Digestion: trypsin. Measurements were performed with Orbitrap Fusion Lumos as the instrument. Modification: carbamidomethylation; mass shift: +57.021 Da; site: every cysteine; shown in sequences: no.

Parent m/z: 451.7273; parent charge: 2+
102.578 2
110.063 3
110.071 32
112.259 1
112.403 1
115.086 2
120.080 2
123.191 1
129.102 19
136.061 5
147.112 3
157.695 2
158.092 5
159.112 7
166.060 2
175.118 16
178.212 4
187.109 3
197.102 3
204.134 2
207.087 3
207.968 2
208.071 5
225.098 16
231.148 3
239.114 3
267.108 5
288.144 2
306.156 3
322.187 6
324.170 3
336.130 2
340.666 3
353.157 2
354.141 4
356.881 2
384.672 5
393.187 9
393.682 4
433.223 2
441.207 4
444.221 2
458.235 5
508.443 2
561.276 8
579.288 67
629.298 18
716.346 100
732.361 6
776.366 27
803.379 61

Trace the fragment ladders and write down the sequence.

The precursor ion (m/z 451.7273, charge 2+) has a neutral mass of 901.440 Da.

y series, C-terminal residue first, counted from water plus a proton (19.018):
y1 175.118: +156.100 = R
y2 322.187: +147.069 = F
y4 579.288: +257.101 = a mass that would fit A + W, or C(+57.02) + P, or E + Q
y5 716.346: +137.058 = H
y6 803.379: +87.033 = S
What is left from the last y ion to MH+: 99.07 = V

b series (read from the N-terminus; start 1.007, a proton):
b2 187.109: +186.102 = a mass that would fit S + V
b3 324.170: +137.061 = H

These singly charged ions give only part of the sequence: VSH<gap 257.101>FR.

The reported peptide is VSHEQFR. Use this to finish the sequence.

The gap of 257.101 is EQ, calculated 257.101.
Whole peptide: calculated 901.441 Da, measured 901.440.

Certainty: high
Assignments:
716.346,y(5)
579.288,y(4)
803.379,y(6)
110.071,imm. H
225.098,internal SH
175.118,y(1)
393.187,y(6)-H2O 2+
561.276,y(4)-H2O
159.112,a(2)
322.187,y(2)
158.092,y(1)-NH3
267.108,internal HE
354.141,internal SHE
393.682,y(6)-NH3 2+
324.170,b(3)
239.114,internal HE-CO
197.102,internal SH-CO
187.109,b(2)
306.156,b(3)-H2O
207.087,internal SH-H2O
336.130,internal SHE-H2O
433.223,y(3)-NH3
120.080,imm. F